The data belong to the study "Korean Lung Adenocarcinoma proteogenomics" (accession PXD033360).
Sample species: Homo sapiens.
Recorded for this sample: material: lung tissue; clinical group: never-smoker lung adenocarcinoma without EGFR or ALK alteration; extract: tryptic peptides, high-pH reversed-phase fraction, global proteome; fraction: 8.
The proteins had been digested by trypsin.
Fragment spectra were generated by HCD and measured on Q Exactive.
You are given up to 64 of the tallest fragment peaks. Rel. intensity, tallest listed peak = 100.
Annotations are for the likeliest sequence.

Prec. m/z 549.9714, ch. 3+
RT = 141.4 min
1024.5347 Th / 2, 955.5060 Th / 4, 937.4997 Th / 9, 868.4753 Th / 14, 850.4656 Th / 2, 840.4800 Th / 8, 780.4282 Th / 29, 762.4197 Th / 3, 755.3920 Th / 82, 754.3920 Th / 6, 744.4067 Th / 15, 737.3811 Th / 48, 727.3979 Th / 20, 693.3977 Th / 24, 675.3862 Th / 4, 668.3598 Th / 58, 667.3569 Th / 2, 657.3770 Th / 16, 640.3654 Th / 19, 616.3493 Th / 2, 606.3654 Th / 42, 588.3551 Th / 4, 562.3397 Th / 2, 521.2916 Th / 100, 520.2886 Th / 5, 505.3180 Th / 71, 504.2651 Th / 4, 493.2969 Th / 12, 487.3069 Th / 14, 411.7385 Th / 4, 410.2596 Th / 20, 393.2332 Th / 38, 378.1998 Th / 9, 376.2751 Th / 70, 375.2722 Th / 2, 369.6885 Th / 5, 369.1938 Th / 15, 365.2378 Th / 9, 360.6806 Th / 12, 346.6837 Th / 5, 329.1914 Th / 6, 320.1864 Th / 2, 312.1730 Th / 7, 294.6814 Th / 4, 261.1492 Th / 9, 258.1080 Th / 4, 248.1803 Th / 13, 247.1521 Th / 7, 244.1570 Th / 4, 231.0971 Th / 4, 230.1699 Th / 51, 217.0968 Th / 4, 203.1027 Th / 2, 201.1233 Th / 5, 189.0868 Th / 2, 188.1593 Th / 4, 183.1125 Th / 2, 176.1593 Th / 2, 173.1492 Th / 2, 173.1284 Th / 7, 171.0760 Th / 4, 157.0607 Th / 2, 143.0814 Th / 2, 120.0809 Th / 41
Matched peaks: 376.2751 y(1); 505.3180 y(2); 606.3654 y(3); 693.3977 y(4); 780.4282 y(5); 393.2332 b(1); 521.2916 b(2); 668.3598 b(3); 755.3920 b(4); 868.4753 b(5); 955.5060 b(6); 487.3069 y(2)-18; 244.1570 y(2)-18(2+); 588.3551 y(3)-18; 294.6814 y(3)-18(2+); 675.3862 y(4)-18; 762.4197 y(5)-18; 504.2651 b(2)-17; 737.3811 b(4)-18; 850.4656 b(5)-18; 937.4997 b(6)-18; 1024.5347 b(7)-18; 365.2378 a(1); 493.2969 a(2); 640.3654 a(3); 727.3979 a(4); 840.4800 a(5); 171.0760 ST-18 internal; 173.1284 SL-28 internal; 183.1125 SL-18 internal; 189.0868 ST internal; 201.1233 SL internal; 203.1027 TE-28 internal; 231.0971 TE internal; 120.0809 immonium F; 230.1699 whole tag
Ranked matches:
  [TMT6plex]-YQFSLSSTEK[TMT6plex] (99%)
PTMs: a TMT 6/10/11-plex tag on the N-terminus and a TMT 6/10/11-plex tag on K10; Chemical formula: C69[13C]8H120N14[15N]2O23; Theoretical neutral mass: 1646.8921 Da; Mass error: +0.1 ppm; Intensity explained: 82%; Bond coverage: 9 of 9; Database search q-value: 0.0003; From protein: Endoplasmic reticulum aminopeptidase 1 (ERAP1, Q9NZ08); Taxon: Homo sapiens; Observed mass: 1646.892 Da; Order not fixed by the main ion series: none